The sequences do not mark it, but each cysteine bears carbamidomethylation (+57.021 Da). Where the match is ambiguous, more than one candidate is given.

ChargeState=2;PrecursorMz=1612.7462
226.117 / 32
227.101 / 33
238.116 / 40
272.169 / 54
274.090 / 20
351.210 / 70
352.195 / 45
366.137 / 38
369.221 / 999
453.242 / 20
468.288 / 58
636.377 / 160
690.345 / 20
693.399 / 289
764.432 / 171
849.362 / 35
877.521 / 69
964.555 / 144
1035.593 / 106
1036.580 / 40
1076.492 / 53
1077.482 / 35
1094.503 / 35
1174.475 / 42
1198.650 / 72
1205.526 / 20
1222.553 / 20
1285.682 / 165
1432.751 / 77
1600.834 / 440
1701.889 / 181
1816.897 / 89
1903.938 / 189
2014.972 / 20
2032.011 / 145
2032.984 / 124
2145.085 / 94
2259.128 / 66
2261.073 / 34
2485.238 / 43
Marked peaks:
- y2, 272.169
- y3, 369.221
- y4, 468.288
- y6, 636.377
- y7, 693.399
- y8, 764.432
- y9, 877.521
- y10, 964.555
- y11, 1035.593
- y12, 1198.650
- y13, 1285.682
- y14, 1432.751
- y16, 1600.834
- y17, 1701.889
- y18, 1816.897
- y19, 1903.938
- y20, 2032.011
- y21, 2145.085
- y22, 2259.128
- y3-H2O, 351.210
- y3-NH3, 352.195
- y20-NH3, 2014.972
- b11-H3PO4, 1094.503
- b11-H2O, 1174.475
- b12-H3PO4, 1222.553
- internal PQ, 226.117
- internal PQNL, 453.242
Likeliest peptide: ETSSPAS[Phospho]PQNLQSDTPAFSYASLAGPAVPPR as its M+1 isotope, low; or ETSS[Phospho]PASPQNLQSDTPAFSYASLAGPAVPPR as its M+1 isotope, very low; or ETS[Phospho]SPASPQNLQSDTPAFSYASLAGPAVPPR as its M+1 isotope, very low
Positional isomers that this scan does not fully resolve.
Measured neutral mass: 3223.478 Da (M+1 peak)

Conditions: The study's record names Macaca mulatta and Rattus norvegicus. Protease: trypsin. MS instrument: Q Exactive.